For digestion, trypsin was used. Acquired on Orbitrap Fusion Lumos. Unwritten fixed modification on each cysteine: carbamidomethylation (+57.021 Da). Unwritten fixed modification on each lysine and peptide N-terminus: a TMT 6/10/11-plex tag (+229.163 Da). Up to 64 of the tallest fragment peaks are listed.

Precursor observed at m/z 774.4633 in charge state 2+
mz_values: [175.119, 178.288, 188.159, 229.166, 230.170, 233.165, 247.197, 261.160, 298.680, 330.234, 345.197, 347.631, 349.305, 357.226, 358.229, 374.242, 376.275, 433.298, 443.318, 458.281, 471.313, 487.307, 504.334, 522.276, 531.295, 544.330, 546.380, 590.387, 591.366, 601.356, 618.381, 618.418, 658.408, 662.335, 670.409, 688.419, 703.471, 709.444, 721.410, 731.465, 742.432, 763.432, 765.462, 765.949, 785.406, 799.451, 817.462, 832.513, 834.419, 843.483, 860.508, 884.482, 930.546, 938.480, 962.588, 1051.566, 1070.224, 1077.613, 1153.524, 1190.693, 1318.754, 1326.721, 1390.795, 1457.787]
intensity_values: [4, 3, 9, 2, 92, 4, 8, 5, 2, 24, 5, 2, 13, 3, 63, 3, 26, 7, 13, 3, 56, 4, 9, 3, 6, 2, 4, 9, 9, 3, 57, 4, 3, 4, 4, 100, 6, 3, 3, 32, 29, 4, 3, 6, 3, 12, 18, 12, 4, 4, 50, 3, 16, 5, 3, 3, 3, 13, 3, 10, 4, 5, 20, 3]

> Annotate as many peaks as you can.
[(230.17, "cleaved tag"), (233.17, "int LF-CO"), (261.16, "int LF"), (330.23, "a1"), (358.23, "b1"), (374.24, "int LFL"), (376.28, "y1"), (443.32, "a2"), (471.31, "b2"), (487.31, "y2-NH3"), (504.33, "y2"), (590.39, "a3"), (591.37, "y3"), (601.36, "b3-NH3"), (618.38, "b3"), (670.41, "y4-H2O"), (688.42, "y4"), (703.47, "a4"), (731.47, "b4"), (765.46, "precursor-H2O²⁺"), (765.95, "precursor-NH3²⁺"), (799.45, "y5-H2O"), (817.46, "y5"), (832.51, "a5"), (843.48, "b5-NH3"), (860.51, "b5"), (930.55, "y6"), (1077.61, "y7"), (1190.69, "y8")]

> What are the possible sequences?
{"QLFLEPSQK": "99%"}